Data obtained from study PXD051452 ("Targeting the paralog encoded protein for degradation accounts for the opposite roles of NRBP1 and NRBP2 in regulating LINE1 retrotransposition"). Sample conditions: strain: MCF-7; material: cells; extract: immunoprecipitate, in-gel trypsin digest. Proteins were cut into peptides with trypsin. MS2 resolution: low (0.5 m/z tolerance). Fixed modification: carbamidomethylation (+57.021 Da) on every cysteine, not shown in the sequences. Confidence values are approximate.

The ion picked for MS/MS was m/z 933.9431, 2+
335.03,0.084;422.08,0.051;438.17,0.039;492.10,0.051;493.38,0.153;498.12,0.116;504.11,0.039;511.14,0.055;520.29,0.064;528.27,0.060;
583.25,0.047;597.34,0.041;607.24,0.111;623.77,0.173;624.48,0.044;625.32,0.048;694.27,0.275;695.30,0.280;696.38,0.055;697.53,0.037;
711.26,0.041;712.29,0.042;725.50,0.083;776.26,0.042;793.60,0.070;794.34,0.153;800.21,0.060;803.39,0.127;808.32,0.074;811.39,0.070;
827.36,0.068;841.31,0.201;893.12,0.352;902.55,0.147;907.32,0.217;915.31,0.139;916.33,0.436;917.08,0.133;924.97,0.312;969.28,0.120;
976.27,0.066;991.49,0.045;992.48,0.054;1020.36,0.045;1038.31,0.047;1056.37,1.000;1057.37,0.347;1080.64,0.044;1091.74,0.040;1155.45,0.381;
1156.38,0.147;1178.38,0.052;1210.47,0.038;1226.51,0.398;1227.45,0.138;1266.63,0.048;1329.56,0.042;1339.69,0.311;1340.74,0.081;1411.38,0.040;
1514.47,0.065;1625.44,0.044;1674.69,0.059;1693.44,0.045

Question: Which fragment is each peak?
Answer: {"y2 +CR": 335.03, "y4 +GQ": 520.29, "y5 +S": 607.24, "y6 +S": 694.27, "y7 +M[+15.9949]": 841.31, "y8 +Q": 969.28, "y9 +S": 1056.37, "y10 +V": 1155.45, "y11 +A": 1226.51, "y12 +I": 1339.69, "b5": 528.27, "b7 +IA": 712.29, "b8 +V": 811.39, "y9-H2O": 1038.31, "b5-NH3": 511.14, "b7-NH3": 695.30, "b8-NH3": 794.34, "b13-H2O": 1329.56, "b16-H2O": 1674.69, "parent-H2O 2+": 924.97, "b7-NH3 13C": 696.38, "y9 13C": 1057.37, "y10 13C": 1156.38, "y11 13C": 1227.45, "y12 13C": 1340.74}

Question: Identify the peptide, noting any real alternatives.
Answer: QLNTAIAVSQM[+15.9949]SSGQCR (prob. 0.99)

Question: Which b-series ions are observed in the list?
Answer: b5, b7 and b8.